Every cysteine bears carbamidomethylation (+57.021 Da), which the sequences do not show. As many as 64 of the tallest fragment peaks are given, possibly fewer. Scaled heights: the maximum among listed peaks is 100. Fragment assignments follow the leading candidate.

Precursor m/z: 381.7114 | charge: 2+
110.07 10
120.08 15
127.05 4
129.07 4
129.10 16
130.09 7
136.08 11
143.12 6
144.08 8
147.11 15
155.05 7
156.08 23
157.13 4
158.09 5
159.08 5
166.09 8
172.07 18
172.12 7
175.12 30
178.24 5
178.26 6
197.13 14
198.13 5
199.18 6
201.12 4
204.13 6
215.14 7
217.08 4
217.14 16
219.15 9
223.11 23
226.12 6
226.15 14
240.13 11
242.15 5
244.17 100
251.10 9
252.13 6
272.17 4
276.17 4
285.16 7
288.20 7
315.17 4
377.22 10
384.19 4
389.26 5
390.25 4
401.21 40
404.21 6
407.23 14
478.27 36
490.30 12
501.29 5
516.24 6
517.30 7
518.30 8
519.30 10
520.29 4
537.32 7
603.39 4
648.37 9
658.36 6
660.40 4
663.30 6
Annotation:
- 129.10: y1-H2O
- 130.09: y1-NH3
- 136.08: Imm-Y
- 144.08: a2
- 147.11: y1
- 155.05: b2-NH3
- 172.07: b2
- 226.15: y2-H2O
- 242.15: int. GIA
- 244.17: y2
- 285.16: b3
- 407.23: y3
- 478.27: y4
- 648.37: y6
Putative peptide: NGIAYPK (confidence 99%)
PTMs: none | Monoisotopic mass: 761.4072 Da | Cleavages seen: 6 of 6 | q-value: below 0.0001 | Residues the ladder does not order: none
Likely co-fragmented peptide: TGLITTR/2 at m/z 381.23, with b2 159.08, y1 175.12, y2 276.17, y3 377.22, y4 490.30, y5 603.39, y6 660.40

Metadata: The sample originates from Moorella thermoacetica ATCC 39073. Sample details: strain: ATCC 39073. The proteins had been digested by trypsin. Instrument: Orbitrap Fusion Lumos (fragmentation by HCD).